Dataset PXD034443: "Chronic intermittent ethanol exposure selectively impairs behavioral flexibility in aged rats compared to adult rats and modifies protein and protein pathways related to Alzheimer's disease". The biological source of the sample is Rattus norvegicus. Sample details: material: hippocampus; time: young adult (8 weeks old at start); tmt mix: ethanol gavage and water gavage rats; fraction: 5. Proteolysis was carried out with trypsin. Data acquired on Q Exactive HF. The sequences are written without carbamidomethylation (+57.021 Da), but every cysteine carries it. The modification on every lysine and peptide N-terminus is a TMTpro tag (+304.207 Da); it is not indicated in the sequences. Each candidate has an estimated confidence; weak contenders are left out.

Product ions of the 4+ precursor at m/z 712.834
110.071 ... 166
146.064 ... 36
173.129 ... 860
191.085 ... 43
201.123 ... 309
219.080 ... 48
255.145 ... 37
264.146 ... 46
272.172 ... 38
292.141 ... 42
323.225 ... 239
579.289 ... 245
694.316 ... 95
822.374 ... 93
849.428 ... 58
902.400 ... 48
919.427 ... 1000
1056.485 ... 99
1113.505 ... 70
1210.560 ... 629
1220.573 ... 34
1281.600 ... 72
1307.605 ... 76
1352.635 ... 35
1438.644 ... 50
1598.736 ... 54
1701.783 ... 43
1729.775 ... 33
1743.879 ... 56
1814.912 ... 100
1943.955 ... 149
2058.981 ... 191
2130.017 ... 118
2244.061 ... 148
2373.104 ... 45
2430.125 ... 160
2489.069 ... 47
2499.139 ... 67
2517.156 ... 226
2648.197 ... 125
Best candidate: TVMSGENADEASAAPGHPQDGSYPR, probable, 90%
Formula: C112[13C]7H183N33[15N]2O44S; Bond coverage: 10 of 24; From protein: Potassium voltage-gated channel subfamily A member 1 (Kcna1, P10499); Species: Rattus norvegicus; Order taken from the database: T1-S12, G21-Y23, P24-R25
Fragment assignments: y2 = 272.172 | y5 = 579.289 | y6 = 694.316 | y7 = 822.374 | y8 = 919.427 | y9 = 1056.485 | y10 = 1113.505 | y11 = 1210.560 | y12 = 1281.600 | y13 = 1352.635 | y2-NH3 = 255.145 | y8-NH3 = 902.400 | internal MS-CO = 191.085 | internal MS = 219.080 | internal PGH = 292.141 | immonium H = 110.071